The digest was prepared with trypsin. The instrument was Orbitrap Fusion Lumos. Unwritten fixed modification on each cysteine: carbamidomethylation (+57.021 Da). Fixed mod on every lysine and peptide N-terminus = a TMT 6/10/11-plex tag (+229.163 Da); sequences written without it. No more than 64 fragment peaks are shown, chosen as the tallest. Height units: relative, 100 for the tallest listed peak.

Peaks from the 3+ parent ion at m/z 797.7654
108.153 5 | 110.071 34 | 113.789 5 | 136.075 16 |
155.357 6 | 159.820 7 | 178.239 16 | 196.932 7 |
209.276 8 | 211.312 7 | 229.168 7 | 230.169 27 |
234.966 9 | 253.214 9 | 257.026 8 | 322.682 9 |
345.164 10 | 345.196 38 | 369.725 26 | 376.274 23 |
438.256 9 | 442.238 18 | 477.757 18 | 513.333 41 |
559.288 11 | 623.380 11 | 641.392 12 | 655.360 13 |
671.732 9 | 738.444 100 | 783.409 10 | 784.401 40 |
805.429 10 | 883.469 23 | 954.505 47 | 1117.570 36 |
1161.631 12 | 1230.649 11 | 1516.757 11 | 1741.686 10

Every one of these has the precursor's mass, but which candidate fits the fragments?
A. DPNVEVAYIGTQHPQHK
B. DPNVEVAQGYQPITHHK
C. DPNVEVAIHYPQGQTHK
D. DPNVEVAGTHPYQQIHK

Answer: A, DPNVEVAYIGTQHPQHK. Count of matched b and y ions: 14 for A, 7 for B, 7 for C and 7 for D.

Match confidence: 0.99
Peak annotations: {"376.274": "y(1)", "513.333": "y(2)", "641.392": "y(3)", "738.444": "y(4)", "369.725": "y(4)²⁺", "438.256": "y(5)²⁺", "1161.631": "y(8)", "345.196": "b(1)", "655.360": "b(4)", "784.401": "b(5)", "883.469": "b(6)", "954.505": "b(7)", "1117.570": "b(8)", "1230.649": "b(9)", "623.380": "y(3)-H2O", "110.071": "imm H", "136.075": "imm Y", "230.169": "intact tag"}